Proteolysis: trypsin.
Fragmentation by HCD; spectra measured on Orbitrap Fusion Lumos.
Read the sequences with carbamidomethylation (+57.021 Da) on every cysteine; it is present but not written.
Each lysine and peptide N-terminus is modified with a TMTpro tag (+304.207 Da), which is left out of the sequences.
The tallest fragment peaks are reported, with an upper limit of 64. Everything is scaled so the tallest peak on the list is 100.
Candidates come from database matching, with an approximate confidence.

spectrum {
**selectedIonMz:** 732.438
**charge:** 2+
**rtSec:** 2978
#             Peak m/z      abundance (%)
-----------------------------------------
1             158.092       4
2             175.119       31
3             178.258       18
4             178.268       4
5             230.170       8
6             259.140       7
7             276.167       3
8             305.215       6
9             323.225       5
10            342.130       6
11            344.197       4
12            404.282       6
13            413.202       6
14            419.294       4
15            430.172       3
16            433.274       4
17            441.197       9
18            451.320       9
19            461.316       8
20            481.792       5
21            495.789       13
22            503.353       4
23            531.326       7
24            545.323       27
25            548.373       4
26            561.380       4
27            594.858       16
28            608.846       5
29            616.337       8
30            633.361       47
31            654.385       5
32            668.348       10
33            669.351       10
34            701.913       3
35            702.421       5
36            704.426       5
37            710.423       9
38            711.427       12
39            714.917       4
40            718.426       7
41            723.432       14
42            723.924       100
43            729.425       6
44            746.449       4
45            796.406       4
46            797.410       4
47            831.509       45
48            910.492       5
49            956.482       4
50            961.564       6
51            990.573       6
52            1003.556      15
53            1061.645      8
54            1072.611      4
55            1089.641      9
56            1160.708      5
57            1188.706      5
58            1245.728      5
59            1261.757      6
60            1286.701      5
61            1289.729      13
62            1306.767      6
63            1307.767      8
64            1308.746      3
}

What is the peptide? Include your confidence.
RGDLPFVVTR (high)

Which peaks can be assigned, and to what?
  723.92 precursor-NH3++
  633.36 b3+
  831.51 y7+
  175.12 y1+
  545.32 b7++
  594.86 b8++
  1003.56 y9+
  723.43 precursor-H2O++
  495.79 b6++
  1089.64 b7+
  1061.65 a7+
  461.32 b1+
  616.34 b3-NH3+
  718.43 y6+
  259.14 y2-NH3+
  990.57 b6+
  305.22 intact tag
  729.43 b4-NH3+
  1188.71 b8+
  1160.71 a8+
  158.09 y1-NH3+
  344.20 int. PFV
  1072.61 b7-NH3+
  746.45 b4+
  276.17 y2+

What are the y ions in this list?
y1, y2, y6, y7 and y9.